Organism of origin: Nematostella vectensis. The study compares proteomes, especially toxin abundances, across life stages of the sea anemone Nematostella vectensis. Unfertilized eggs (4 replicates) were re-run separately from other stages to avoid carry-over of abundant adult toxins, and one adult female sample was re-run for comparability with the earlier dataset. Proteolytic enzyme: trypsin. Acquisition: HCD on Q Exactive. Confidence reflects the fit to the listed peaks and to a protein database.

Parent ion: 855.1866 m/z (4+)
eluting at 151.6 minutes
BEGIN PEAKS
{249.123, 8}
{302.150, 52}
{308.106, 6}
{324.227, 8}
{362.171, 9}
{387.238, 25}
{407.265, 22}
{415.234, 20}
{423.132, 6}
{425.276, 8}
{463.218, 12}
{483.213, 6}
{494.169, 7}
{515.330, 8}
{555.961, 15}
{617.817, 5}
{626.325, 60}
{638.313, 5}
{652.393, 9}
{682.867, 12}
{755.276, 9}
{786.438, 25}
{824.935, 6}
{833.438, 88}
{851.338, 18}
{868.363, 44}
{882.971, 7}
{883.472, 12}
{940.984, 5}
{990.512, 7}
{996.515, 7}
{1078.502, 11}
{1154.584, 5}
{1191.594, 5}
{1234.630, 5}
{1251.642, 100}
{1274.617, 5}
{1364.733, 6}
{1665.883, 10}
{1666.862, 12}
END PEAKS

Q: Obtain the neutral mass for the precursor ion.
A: Taking the proton mass 1.00728 off the m/z and then multiplying by 4 gives 3416.717 Da.

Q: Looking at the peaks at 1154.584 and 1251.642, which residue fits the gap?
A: The gap comes to 97.058. The residue that fits is proline (P), residue mass 97.053.

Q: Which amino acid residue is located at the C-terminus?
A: That is arginine (R).

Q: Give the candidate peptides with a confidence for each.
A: FC(cam)DAFNIPIITFVDVPGFLPGTSQEHGGIIR
Certainty: firm
Alternative assignments: none in contention

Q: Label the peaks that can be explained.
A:
249.123: internal TF
302.150: internal PGF
308.106: b2
324.227: internal IPI
362.171: internal FVD
415.234: internal PGFL
423.132: b3
425.276: internal PIIT
463.218: internal TFVD
494.169: b4
515.330: y5
555.961: y16+++
617.817: y12-NH3++
626.325: y12++
652.393: y6
682.867: y13++
755.276: b6
833.438: y16++
851.338: b7-NH3
868.363: b7
882.971: y17++
883.472: y17++ isotope
996.515: y9
1078.502: b9
1154.584: y11
1191.594: b10
1251.642: y12
1274.617: b11-H2O
1364.733: y13
1665.883: y16

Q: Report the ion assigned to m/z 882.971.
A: Peak at m/z 882.971, assigned y17++: the last 17 residues (VPGFLPGTSQEHGGIIR), charge 2+.